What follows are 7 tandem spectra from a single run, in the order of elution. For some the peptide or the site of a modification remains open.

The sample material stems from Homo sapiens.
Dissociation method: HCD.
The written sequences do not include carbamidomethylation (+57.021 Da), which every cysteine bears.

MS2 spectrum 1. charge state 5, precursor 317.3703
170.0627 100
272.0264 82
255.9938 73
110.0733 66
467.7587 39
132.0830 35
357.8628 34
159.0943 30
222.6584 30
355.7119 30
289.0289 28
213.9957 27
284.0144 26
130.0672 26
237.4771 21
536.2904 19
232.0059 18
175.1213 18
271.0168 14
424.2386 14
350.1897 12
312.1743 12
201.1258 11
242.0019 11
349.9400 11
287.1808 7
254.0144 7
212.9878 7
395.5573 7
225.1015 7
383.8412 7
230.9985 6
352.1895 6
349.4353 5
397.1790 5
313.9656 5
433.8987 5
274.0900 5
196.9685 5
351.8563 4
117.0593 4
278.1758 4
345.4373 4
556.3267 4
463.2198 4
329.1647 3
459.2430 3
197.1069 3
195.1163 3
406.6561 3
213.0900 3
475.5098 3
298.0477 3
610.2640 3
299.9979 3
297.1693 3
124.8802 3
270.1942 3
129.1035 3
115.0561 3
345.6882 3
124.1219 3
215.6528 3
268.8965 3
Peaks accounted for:
222.6584 y4++
287.1808 y5++ +E
355.7119 y6++ +H
237.4771 y6+++
424.2386 y7++ +H
467.7587 y8++ +S
312.1743 y8+++
536.2904 y9++ +H
357.8628 y9+++
395.5573 y10+++ +L
433.8987 y11+++ +D
556.3267 y5-NH3
278.1758 y5-H2O++
459.2430 y8-NH3++
313.9656 precursor-NH3^5
110.0733 immonium H
159.0943 immonium W
Possible sequences:
1. WPDLHSHHELKAI, very high, 98%

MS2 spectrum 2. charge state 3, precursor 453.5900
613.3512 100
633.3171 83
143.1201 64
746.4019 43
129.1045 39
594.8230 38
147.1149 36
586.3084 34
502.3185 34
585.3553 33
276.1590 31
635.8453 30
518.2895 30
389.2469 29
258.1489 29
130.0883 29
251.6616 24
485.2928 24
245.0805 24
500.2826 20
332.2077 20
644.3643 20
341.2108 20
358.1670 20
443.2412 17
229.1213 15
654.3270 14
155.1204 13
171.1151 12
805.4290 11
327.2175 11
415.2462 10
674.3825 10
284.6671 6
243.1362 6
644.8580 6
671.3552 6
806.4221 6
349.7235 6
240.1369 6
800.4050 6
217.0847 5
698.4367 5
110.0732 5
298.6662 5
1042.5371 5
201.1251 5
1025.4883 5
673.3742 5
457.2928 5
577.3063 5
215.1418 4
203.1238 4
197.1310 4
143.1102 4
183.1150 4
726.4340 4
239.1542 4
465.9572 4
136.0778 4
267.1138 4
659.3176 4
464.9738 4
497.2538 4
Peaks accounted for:
147.1149 y1 +K
276.1590 y2 +E
389.2469 y3 +L
518.2895 y4 +E
633.3171 y5 +D
746.4019 y6 +L
171.1151 b1 +(ac)-K
129.1045 y1-H2O
130.0883 y1-NH3
258.1489 y2-H2O
500.2826 y4-H2O
443.2412 y7-NH3++
143.1201 a1
201.1251 int. LD-CO
215.1418 int. EL-CO
217.0847 int. DE-CO
229.1213 int. LD
243.1362 int. EL
245.0805 int. DE
327.2175 int. GRL
358.1670 int. LDE
Possible sequences:
1. (ac)-KKTGRLDELEK, very high, 99%

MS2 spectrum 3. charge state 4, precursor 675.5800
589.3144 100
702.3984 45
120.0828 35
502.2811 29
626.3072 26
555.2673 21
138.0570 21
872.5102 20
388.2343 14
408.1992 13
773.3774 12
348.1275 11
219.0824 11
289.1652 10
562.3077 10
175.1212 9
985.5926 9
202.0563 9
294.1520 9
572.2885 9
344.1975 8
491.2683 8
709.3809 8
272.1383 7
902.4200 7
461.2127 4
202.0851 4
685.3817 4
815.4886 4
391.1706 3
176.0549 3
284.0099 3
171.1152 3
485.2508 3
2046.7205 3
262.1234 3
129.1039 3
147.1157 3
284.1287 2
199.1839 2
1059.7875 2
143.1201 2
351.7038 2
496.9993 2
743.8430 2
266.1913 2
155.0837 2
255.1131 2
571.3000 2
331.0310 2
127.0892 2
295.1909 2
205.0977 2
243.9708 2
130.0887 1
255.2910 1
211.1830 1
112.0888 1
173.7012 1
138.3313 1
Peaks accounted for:
175.1212 y1 +R
289.1652 y2 +N
388.2343 y3 +V
502.2811 y4 +N
589.3144 y5 +S
702.3984 y6 +L
351.7038 y6++
815.4886 y7 +L
872.5102 y8 +G
985.5926 y9 +L
272.1383 y2-NH3
485.2508 y4-NH3
571.3000 y5-H2O
572.2885 y5-NH3
685.3817 y6-NH3
143.1201 int. LG-CO
171.1152 int. LG
202.0851 int. SN
461.2127 int. FTDP
112.0888 immonium R-NH3
120.0828 immonium F
Possible sequences:
1. TVDGFTDPSNSERFCLGLLSNVNR selected as M+1, moderate, 75%
2. TVDGFTDPSN(deam)SERFCLGLLSNVNR, very low, 15%
Deamidation and a 13C precursor both add about 1 Da.

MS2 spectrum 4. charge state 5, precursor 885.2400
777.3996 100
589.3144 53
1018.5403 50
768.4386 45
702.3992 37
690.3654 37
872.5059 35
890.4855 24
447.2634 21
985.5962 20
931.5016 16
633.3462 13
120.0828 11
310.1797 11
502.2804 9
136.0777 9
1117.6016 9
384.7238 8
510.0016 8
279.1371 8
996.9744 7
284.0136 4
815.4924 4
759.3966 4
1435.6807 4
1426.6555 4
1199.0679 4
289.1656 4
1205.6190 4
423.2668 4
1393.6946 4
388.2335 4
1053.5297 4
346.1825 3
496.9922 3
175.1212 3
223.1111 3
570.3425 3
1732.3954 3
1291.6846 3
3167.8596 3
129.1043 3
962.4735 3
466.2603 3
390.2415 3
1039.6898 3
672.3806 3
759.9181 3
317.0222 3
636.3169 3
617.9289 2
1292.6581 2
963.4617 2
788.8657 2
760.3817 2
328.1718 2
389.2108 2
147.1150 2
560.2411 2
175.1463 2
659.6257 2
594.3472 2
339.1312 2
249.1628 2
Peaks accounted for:
175.1212 y1 +R
289.1656 y2 +N
388.2335 y3 +V
502.2804 y4 +N
589.3144 y5 +S
702.3992 y6 +L
815.4924 y7 +L
872.5059 y8 +G
985.5962 y9 +L
1435.6807 b27-NH3++
120.0828 immonium F
Possible sequences:
1. (ac)-NNRVGEAFHASSTSVLVDGFTDPSNNKSRFCLGLLSNVNR, low, 60%

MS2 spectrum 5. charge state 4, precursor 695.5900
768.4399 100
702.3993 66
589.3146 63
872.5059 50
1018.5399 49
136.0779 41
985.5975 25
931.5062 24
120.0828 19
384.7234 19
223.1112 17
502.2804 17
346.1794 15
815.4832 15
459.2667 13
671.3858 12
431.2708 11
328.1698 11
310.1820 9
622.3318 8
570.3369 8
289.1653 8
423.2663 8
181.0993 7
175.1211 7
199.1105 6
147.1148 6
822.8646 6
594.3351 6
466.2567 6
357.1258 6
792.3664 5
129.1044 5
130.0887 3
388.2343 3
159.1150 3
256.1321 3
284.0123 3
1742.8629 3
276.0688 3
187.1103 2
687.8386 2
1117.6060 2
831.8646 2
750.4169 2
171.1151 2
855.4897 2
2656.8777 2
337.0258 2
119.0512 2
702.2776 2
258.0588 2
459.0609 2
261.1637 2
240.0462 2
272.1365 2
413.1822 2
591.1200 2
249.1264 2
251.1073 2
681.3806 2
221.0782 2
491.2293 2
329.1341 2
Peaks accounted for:
175.1211 y1 +R
289.1653 y2 +N
388.2343 y3 +V
502.2804 y4 +N
589.3146 y5 +S
702.3993 y6 +L
815.4832 y7 +L
872.5059 y8 +G
985.5975 y9 +L
272.1365 y2-NH3
413.1822 int. PSNN
120.0828 immonium F
Possible sequences:
1. (ac)-VDGFTDPSNNKNRFCLGLLSNVNR, high, 90%

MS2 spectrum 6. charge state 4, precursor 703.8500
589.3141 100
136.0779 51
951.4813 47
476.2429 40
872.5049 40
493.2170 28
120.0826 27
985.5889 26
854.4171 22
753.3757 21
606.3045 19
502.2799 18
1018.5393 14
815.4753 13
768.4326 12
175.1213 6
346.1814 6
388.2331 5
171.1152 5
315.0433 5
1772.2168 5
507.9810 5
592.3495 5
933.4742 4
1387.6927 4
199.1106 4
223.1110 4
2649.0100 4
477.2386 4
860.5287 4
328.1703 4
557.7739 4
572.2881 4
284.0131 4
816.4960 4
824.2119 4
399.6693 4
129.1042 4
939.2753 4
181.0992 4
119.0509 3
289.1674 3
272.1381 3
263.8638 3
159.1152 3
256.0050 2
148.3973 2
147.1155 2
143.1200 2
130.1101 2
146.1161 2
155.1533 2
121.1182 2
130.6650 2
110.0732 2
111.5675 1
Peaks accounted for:
175.1213 y1 +R
289.1674 y2 +N
388.2331 y3 +V
502.2799 y4 +N
589.3141 y5 +S
815.4753 y7 +LL
872.5049 y8 +G
985.5889 y9 +L
933.4742 y16++
272.1381 y2-NH3
572.2881 y5-NH3
120.0826 immonium F
Possible sequences:
1. LTVDGFTDPSNSERFCLGLLSNVNR selected as M+1, high, 85%

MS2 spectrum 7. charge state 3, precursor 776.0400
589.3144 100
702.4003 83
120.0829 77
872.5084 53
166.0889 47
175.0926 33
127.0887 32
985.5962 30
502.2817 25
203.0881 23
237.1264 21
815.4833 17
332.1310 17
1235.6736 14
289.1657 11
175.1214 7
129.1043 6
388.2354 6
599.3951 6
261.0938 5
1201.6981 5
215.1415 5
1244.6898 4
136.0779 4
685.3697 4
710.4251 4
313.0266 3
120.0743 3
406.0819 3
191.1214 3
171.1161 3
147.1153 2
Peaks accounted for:
175.1214 y1 +R
289.1657 y2 +N
388.2354 y3 +V
502.2817 y4 +N
589.3144 y5 +S
702.4003 y6 +L
815.4833 y7 +L
872.5084 y8 +G
985.5962 y9 +L
685.3697 y6-NH3
171.1161 int. LG
120.0829 immonium F
Possible sequences:
1. FTDPSNSERFCLGLLSNVNR, high, 90%